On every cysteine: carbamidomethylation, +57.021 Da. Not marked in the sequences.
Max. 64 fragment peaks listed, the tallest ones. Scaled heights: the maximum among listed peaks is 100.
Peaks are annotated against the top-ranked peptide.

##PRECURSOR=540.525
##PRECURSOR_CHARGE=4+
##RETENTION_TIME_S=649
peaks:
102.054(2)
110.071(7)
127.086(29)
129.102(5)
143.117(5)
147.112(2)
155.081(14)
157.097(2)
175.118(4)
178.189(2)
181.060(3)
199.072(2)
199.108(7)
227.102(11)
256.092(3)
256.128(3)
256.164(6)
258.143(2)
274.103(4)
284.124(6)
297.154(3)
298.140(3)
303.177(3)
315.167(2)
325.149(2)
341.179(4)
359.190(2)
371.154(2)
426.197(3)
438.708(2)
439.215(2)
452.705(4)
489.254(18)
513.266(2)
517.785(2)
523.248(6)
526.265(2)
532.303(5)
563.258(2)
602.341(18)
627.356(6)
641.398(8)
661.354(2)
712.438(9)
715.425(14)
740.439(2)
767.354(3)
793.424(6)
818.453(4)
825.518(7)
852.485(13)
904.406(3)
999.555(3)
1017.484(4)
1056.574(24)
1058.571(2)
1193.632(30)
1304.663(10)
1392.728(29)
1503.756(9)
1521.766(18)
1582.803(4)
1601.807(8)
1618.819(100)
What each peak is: y1 = 175.118 | y2 = 303.177 | y3 = 489.254 | y4 = 602.341 | y5 = 715.425 | y6 = 852.485 | y7 = 999.555 | y8 = 1056.574 | y9 = 1193.632 | y10++ = 661.354 | y11 = 1392.728 | y12 = 1521.766 | y13 = 1618.819 | y18++++ = 526.265 | b2 = 155.081 | b3 = 284.124 | b4 = 371.154 | b8 = 767.354 | y10-NH3 = 1304.663 | y12-H2O = 1503.756 | y13-NH3 = 1601.807 | b6-H2O = 523.248 | a2 = 127.086 | a3 = 256.128 | internal PE-CO = 199.108 | internal PE = 227.102 | internal ESG-H2O = 256.092 | internal SGL = 258.143 | internal ESG = 274.103 | internal PEA = 298.140 | internal PEAQ = 426.197 | internal PEAQH = 563.258 | Imm-E = 102.054 | Imm-H = 110.071
Hits:
  GPESGLPEAQHGFHLLWQR (very high, 99%)
Molecular formula: C98H143N29O27 | Share of listed intensity explained: 79% | Backbone bonds with an ion: 17 of 18 | Observed mass: 2158.071 Da | Order taken from the database: G5-L6

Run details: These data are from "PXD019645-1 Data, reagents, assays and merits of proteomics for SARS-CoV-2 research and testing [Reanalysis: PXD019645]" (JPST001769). Proteins were subjected to digestion with trypsin. Analysis was carried out on Orbitrap Fusion Lumos.